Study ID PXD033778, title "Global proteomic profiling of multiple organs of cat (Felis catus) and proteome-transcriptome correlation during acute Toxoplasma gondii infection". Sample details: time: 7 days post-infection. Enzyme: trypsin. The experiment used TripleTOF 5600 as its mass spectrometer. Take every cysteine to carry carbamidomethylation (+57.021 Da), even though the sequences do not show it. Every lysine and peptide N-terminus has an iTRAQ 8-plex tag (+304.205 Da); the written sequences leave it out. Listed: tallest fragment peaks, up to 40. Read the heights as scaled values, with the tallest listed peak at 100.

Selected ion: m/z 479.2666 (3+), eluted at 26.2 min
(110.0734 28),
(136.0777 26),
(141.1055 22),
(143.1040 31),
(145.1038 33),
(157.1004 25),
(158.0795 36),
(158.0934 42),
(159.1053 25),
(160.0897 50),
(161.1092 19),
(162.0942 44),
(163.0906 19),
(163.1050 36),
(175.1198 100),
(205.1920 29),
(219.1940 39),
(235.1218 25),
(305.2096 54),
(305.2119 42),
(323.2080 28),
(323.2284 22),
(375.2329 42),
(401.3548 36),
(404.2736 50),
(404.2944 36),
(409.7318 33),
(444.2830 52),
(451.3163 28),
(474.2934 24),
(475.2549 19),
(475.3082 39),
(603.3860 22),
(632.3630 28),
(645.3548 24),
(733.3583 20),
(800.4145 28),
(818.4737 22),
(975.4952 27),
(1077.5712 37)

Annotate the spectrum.
y(1) +R = 175.12, y(6) = 733.36, y(8) +LE = 975.50, b(4) = 818.47, b(4)^2 = 409.73, b(5)^2 +M = 475.25, b(6) +Q = 1077.57, y(1)-NH3 = 158.09, whole tag = 305.21

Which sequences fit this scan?
RLEDMQALR
Match confidence: high

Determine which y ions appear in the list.
y1, y6 and y8.

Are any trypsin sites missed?
1, after R1.

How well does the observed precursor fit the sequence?
The expected m/z is 479.2713, making the error -9.7 ppm.